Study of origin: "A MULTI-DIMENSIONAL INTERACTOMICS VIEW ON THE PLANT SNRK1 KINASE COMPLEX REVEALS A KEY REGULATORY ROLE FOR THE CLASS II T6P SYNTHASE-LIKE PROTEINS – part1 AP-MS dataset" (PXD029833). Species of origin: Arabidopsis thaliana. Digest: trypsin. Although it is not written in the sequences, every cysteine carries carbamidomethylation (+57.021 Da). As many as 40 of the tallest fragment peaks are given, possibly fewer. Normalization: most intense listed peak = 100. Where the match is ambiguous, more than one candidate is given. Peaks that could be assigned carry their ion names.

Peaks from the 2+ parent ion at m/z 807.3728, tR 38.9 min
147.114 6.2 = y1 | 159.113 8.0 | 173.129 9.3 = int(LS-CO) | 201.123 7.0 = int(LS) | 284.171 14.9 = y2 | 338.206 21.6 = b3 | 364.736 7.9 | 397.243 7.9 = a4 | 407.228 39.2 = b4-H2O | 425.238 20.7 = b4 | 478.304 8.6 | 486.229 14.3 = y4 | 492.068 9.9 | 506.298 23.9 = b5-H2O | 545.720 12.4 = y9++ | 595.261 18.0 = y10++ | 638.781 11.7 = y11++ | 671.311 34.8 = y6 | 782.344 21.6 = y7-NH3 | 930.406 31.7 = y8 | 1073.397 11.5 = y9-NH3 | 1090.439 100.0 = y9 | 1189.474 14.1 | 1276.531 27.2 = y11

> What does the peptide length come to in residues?
14 amino acid residues.

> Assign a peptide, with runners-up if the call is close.
[-17.0265]-QLLSVCMQGQSDHK
Certainty: 99%

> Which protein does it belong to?
(thale cress) hypothetical protein (AT9943_LOCUS3255, A0A7G2DYW4), residues 257 to 270 (not unique: other genes encoding it, 3).